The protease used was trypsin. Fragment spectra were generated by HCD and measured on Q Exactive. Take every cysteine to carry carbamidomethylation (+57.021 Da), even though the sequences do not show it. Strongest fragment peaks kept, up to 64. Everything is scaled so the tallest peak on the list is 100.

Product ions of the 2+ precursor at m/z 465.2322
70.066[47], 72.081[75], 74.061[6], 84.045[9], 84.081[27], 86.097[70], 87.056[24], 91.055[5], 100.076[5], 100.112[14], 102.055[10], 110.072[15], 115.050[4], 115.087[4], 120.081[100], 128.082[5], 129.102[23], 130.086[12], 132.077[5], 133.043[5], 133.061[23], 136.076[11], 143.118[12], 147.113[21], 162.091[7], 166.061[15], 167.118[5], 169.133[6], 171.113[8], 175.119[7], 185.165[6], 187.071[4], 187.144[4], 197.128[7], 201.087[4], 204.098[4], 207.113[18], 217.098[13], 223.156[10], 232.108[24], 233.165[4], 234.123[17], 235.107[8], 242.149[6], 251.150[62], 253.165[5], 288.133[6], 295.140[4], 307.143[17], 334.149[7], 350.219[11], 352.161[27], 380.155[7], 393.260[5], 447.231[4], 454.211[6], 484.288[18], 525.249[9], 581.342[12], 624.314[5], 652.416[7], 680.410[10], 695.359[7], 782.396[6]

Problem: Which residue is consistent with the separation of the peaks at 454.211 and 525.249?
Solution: Observed difference: 71.038. Matching residue: alanine (A). Residue mass: 71.037.

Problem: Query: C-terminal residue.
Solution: K, lysine.

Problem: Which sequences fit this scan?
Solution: FSAVAFCK
Probability correct: 0.99

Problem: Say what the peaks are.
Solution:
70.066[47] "unassigned", 72.081[75] "imm V", 74.061[6] "unassigned", 84.045[9] "unassigned", 84.081[27] "imm K-NH3", 86.097[70] "unassigned", 87.056[24] "unassigned", 91.055[5] "unassigned", 100.076[5] "unassigned", 100.112[14] "unassigned", 102.055[10] "unassigned", 110.072[15] "unassigned", 115.050[4] "unassigned", 115.087[4] "unassigned", 120.081[100] "imm F", 128.082[5] "unassigned", 129.102[23] "y1-H2O", 130.086[12] "y1-NH3", 132.077[5] "unassigned", 133.043[5] "imm C(cam)", 133.061[23] "unassigned", 136.076[11] "unassigned", 143.118[12] "unassigned", 147.113[21] "y1", 162.091[7] "unassigned", 166.061[15] "unassigned", 167.118[5] "unassigned", 169.133[6] "unassigned", 171.113[8] "unassigned", 175.119[7] "unassigned", 185.165[6] "unassigned", 187.071[4] "unassigned", 187.144[4] "unassigned", 197.128[7] "unassigned", 201.087[4] "unassigned", 204.098[4] "unassigned", 207.113[18] "a2", 217.098[13] "b2-H2O", 223.156[10] "unassigned", 232.108[24] "unassigned", 233.165[4] "unassigned", 234.123[17] "unassigned", 235.107[8] "b2", 242.149[6] "int AVA", 251.150[62] "unassigned", 253.165[5] "unassigned", 288.133[6] "b3-H2O", 295.140[4] "unassigned", 307.143[17] "y2", 334.149[7] "unassigned", 350.219[11] "unassigned", 352.161[27] "unassigned", 380.155[7] "unassigned", 393.260[5] "unassigned", 447.231[4] "unassigned", 454.211[6] "y3", 484.288[18] "unassigned", 525.249[9] "y4", 581.342[12] "unassigned", 624.314[5] "y5", 652.416[7] "unassigned", 680.410[10] "unassigned", 695.359[7] "y6", 782.396[6] "y7"